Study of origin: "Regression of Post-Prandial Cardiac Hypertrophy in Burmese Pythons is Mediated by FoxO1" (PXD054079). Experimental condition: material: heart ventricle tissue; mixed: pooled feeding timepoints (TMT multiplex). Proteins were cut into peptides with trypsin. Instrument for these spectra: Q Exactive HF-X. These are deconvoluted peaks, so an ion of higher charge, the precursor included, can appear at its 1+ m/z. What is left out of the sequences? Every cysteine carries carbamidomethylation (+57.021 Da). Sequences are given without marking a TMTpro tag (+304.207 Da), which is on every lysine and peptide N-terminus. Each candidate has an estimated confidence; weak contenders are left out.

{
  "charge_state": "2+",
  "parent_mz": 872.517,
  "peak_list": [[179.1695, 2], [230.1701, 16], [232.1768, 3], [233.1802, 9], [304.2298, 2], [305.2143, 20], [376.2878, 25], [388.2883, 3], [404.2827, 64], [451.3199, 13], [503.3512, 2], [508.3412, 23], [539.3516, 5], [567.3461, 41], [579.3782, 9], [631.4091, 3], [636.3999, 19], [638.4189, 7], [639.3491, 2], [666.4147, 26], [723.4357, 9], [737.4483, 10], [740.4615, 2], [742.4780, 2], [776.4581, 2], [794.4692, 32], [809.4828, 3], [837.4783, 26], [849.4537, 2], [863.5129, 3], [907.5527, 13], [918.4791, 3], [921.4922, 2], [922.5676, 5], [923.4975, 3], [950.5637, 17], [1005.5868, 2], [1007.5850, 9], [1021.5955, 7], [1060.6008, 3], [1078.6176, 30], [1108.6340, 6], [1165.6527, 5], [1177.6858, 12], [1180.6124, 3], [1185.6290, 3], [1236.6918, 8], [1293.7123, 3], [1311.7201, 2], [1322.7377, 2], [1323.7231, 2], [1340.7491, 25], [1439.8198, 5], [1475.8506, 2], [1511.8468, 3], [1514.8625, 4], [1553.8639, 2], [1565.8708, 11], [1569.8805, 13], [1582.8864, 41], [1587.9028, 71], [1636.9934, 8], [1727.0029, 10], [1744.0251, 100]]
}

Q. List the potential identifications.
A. VYVGNLGTGAGK - secure

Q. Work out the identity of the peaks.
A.
ion	m/z
y1+	451.3199
y2+	508.3412
y3+	579.3782
y4+	636.3999
y5+	737.4483
y6+	794.4692
y7+	907.5527
y8+	1021.5955
y9+	1078.6176
y10+	1177.6858
y11+	1340.7491
b1+	404.2827
b2+	567.3461
b3+	666.4147
b4+	723.4357
b5+	837.4783
b6+	950.5637
b7+	1007.5850
b8+	1108.6340
b9+	1165.6527
b10+	1236.6918
b11+	1293.7123
y6-H2O+	776.4581
y9-H2O+	1060.6008
y11-H2O+	1322.7377
y11-NH3+	1323.7231
a1+	376.2878
a2+	539.3516
a3+	638.4189
a5+	809.4828
a6+	922.5676
prec-H2O++	863.5129
prec+	1744.0251
intact tag	305.2143

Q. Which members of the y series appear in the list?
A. y1, y2, y3, y4, y5, y6, y7, y8, y9, y10 and y11.

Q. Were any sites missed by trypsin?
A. No, none.